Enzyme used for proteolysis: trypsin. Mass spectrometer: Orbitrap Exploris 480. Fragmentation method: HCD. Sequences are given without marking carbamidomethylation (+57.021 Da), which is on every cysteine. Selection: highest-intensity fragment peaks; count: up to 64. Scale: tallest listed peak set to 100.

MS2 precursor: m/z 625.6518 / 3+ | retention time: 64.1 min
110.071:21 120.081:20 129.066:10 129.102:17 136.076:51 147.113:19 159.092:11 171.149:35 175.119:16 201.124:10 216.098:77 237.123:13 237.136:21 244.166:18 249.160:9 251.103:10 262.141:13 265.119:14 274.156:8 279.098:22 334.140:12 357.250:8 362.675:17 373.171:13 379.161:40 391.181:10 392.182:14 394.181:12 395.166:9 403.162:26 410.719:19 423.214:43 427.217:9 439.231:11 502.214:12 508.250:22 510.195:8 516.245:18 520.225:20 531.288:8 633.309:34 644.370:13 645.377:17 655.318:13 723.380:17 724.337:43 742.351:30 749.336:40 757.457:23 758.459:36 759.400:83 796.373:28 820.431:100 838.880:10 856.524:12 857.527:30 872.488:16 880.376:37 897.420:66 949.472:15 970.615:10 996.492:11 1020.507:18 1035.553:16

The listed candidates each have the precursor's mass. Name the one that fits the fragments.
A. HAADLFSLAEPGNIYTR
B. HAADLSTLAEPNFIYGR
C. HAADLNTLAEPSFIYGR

Selected: A, HAADLFSLAEPGNIYTR.

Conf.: firm, 99%
Ion assignments:
imm(H) 110.071
imm(F) 120.081
imm(Y) 136.076
y1 175.119
b7-H2O^2+ 362.675
b4 395.166
y7^2+ 410.719
y3 439.231
b5 508.250
b6 655.318
y6 723.380
b7-H2O 724.337
b7 742.351
y7 820.431
y8 949.472
y9 1020.507